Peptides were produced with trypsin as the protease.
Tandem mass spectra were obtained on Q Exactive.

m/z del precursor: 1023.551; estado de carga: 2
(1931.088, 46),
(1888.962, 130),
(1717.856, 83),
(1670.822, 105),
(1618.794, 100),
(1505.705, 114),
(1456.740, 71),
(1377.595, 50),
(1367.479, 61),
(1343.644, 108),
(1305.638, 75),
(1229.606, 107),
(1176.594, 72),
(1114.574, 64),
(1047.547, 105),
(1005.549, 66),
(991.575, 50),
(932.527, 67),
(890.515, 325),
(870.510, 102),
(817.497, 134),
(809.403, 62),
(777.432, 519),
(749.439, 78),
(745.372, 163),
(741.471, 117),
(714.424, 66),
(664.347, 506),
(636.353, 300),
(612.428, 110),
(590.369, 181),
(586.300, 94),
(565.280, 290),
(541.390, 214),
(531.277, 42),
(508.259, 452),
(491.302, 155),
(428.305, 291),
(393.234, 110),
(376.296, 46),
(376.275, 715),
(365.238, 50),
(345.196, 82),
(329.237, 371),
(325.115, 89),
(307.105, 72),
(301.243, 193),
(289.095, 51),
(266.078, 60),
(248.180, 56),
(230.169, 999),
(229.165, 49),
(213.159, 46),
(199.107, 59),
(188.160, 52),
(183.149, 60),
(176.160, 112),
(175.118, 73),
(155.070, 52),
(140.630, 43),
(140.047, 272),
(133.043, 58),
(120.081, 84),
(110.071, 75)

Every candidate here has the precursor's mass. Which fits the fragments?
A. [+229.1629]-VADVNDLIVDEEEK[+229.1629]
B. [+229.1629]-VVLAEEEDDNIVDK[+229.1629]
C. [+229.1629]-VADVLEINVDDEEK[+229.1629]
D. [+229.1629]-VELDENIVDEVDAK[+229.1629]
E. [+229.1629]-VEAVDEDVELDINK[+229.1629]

Choice B, [+229.1629]-VVLAEEEDDNIVDK[+229.1629]. Match counts for b and y ions: 4 for A, 22 for B, 4 for C, 4 for D and 4 for E.

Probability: 99%
Fragment annotation:
376.275: y1
491.302: y2
590.369: y3
817.497: y5
932.527: y6
1047.547: y7
1176.594: y8
1305.638: y9
1505.705: y11
1618.794: y12
1717.856: y13
329.237: b1
428.305: b2
541.390: b3
612.428: b4
741.471: b5
870.510: b6
1114.574: b8
1229.606: b9
1343.644: b10
1456.740: b11
1670.822: b13
301.243: a1
230.169: tag ion